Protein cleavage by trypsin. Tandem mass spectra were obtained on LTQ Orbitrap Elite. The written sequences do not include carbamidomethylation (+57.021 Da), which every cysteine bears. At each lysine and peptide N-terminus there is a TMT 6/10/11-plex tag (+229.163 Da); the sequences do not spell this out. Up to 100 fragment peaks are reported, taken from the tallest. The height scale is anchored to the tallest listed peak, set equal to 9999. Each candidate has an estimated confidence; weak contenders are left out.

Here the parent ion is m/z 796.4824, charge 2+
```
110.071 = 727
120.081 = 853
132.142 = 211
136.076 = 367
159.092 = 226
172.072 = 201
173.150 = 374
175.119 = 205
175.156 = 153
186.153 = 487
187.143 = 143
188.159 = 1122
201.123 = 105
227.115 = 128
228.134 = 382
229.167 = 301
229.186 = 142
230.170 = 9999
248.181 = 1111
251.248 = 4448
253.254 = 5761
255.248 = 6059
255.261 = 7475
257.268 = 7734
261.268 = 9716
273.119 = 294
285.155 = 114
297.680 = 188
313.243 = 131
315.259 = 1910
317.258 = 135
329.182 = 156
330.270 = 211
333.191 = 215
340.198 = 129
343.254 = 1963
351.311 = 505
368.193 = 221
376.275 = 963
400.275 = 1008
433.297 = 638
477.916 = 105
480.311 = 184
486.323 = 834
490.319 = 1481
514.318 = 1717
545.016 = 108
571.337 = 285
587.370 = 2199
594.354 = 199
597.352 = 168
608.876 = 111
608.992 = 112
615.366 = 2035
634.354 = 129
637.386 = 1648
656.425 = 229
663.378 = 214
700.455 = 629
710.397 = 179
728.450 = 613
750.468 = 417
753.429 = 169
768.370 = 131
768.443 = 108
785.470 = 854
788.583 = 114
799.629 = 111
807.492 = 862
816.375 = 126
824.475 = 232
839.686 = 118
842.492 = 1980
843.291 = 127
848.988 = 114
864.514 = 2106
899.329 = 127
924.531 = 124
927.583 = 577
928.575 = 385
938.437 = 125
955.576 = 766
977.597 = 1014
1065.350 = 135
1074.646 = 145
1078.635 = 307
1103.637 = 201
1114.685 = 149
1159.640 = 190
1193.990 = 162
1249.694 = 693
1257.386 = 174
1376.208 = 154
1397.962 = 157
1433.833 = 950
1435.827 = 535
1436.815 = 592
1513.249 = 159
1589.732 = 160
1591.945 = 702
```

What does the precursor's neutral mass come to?
Taking the proton mass 1.00728 off the m/z and then multiplying by 2 gives 1590.950 Da.

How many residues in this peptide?
Length: 12 residues.

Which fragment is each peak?
230.170 intact tag, 587.370 a4, 864.514 y7, 615.366 b4, 842.492 b7, 343.254 b1, 315.259 a1, 514.318 b3, 637.386 y4, 490.319 y3, 977.597 y8, 400.275 b2, 376.275 y1, 807.492 y6, 785.470 b6, 120.081 imm(F), 486.323 a3, 955.576 b8, 433.297 y2, 700.455 a5, 728.450 b5, 927.583 a8, 750.468 y5, 228.134 int LGG, 1078.635 y9, 273.119 int GNT, 824.475 b7-H2O, 597.352 b4-H2O, 329.182 int NTL, 768.443 b6-NH3

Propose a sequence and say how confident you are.
LGNTLGGLFGGK
Certainty: almost certain, 99%

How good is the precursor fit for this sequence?
The error is +0.2 ppm relative to the theoretical m/z of 796.4822.